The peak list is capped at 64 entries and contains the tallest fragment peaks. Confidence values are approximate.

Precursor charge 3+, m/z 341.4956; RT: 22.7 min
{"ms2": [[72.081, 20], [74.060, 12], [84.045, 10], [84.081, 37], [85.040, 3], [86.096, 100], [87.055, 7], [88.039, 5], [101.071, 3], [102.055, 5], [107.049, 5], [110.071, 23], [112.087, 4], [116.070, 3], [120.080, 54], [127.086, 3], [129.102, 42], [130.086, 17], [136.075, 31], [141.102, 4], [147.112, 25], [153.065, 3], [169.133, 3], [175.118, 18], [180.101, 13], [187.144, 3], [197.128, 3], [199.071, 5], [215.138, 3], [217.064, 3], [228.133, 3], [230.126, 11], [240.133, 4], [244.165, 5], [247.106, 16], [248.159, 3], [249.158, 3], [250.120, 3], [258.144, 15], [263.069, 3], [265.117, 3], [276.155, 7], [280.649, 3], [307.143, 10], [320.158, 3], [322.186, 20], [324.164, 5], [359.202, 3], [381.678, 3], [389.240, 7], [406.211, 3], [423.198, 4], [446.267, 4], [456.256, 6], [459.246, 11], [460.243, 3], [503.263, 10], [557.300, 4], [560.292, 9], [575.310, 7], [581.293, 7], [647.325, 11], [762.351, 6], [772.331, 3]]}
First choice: LM[Oxidation]DSTHFR (prob. 99%)
Molecular formula: C43H67N13O14S
Theoretical neutral mass: 1021.4651 Da
Mass error: -0.1 ppm
Share of listed intensity explained: 44%
Backbone bonds with an ion: 6 of 7
Ion assignments: 74.060 -> Imm-T, 86.096 -> Imm-L/I, 88.039 -> Imm-D, 110.071 -> Imm-H, 112.087 -> Imm-R-NH3, 120.080 -> Imm-F, 175.118 -> y1, 197.128 -> b2-CH4SO, 230.126 -> y3++, 263.069 -> int M[Oxidation]D, 280.649 -> y4++, 322.186 -> y2, 324.164 -> y5++, 381.678 -> y6++, 459.246 -> y3, 560.292 -> y4, 647.325 -> y5, 762.351 -> y6

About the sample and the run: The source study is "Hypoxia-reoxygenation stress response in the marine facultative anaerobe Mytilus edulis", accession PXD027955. Source species: Mytilus edulis. The proteins had been digested by trypsin. The data come from Q Exactive.